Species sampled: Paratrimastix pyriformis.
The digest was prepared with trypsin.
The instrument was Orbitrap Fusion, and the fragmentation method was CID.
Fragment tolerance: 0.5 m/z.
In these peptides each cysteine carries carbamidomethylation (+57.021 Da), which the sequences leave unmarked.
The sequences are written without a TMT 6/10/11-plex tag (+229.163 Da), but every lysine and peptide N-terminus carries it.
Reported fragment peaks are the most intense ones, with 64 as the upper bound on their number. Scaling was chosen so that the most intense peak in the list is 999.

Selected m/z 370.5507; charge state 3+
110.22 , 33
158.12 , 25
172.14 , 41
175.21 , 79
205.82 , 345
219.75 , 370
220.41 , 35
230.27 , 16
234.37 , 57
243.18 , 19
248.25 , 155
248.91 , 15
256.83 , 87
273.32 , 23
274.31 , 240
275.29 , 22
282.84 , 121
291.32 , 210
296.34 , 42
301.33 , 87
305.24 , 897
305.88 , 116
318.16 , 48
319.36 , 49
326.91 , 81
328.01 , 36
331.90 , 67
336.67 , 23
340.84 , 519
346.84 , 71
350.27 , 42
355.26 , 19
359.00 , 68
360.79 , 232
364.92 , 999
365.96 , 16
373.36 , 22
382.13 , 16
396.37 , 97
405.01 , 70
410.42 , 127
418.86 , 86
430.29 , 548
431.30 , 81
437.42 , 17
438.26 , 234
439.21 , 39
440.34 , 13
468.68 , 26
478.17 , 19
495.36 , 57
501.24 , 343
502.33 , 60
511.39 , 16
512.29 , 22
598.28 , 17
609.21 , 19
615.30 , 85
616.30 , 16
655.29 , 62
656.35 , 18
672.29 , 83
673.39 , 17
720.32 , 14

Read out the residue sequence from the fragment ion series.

The precursor has m/z 370.5507 and charge 3+, which gives a neutral mass of 1108.630 Da.

The y ladder begins at 19.018 (water plus a proton) and is read from the C-terminus:
y1 175.21: +156.19 = R
y2 274.31: +99.10 = V
y3 373.36: +99.05 = V
y4 430.29: +56.93 = G
y5 501.24: +70.95 = A
y6 615.30: +114.06 = N
y7 672.29: +56.99 = G
From the final y ion to the full peptide (MH+): 437.35 = a gap that fits A + H, after taking off the terminal +229.16 (order open)

Take a proton (1.007) as the start and read the b series from the N-terminus:
b1 301.33: +300.32 = A with the terminal +229.16
b2 438.26: +136.93 = H
b3 495.36: +57.10 = G

Peptide: AHGNAGVVR | calculated mass: 1108.630 Da.

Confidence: secure, 99%
Ions assigned: 175.21: y1, 274.31: y2, 373.36: y3, 430.29: y4, 501.24: y5, 615.30: y6, 672.29: y7, 336.67: y7 2+, 301.33: b1, 438.26: b2, 219.75: b2 2+, 495.36: b3, 248.25: b3 2+, 305.24: b4 2+, 340.84: b5 2+, 418.86: b7 2+, 158.12: y1-NH3, 273.32: a1, 364.92: prec-H2O 3+, 110.22: Imm-H, 431.30: y4 M+1, 439.21: b2 M+1, 502.33: y5 M+1, 616.30: y6 M+1, 673.39: y7 M+1